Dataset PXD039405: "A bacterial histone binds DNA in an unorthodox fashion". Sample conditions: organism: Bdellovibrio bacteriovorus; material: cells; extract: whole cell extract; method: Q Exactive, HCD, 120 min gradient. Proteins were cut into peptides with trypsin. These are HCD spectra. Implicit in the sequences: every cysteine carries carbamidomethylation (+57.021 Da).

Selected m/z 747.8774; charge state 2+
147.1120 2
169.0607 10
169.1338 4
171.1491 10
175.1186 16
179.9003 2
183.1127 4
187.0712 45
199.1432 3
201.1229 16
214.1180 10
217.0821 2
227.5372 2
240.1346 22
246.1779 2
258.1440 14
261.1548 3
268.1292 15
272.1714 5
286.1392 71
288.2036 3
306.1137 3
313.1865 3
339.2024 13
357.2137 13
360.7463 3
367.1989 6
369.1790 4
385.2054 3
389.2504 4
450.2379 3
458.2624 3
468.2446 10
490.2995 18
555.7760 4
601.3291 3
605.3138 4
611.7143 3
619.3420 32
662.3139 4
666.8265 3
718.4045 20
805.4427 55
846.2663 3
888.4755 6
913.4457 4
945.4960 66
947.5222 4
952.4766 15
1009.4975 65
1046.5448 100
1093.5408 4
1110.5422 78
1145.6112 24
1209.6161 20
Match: EGVVTGM[Oxidation]SVETTLR
Confidence in the match: high, 99%
Competing matches: none in contention
Modifications: oxidation on M7; Formula: C61H107N17O24S; Theoretical neutral mass: 1493.7396 Da; Error: +0.5 ppm; Explained intensity: 87%; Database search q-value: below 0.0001; Source protein: Gamma-glutamylcyclotransferase (Bd1350, Q6MNB0); Protein's organism: Bdellovibrio bacteriovorus; Observed mass: 1493.740 Da; Residues whose order the peaks leave open: E1-G2
Peak labels: {"y10-CH4SO": 1046.54, "y10": 1110.54, "b3": 286.14, "y9-CH4SO": 945.50, "y9": 1009.50, "y7": 805.44, "b2": 187.07, "y5": 619.34, "y11-CH4SO": 1145.61, "y11": 1209.62, "y6": 718.40, "y4": 490.30, "int VT": 201.12, "y1": 175.12, "b3-H2O": 268.13, "y8": 952.48, "a3": 258.14, "a4": 357.21, "b2-H2O": 169.06, "b5-H2O": 468.24, "int VV-CO": 171.15, "y8-CH4SO": 888.48, "b4-H2O": 367.20, "y10++": 555.78, "y3": 389.25, "int VT-H2O": 183.11, "y11++": 605.31, "y2": 288.20, "y5-H2O": 601.33, "int VV": 199.14, "int TGM[Oxidation]": 306.11, "b4": 385.21}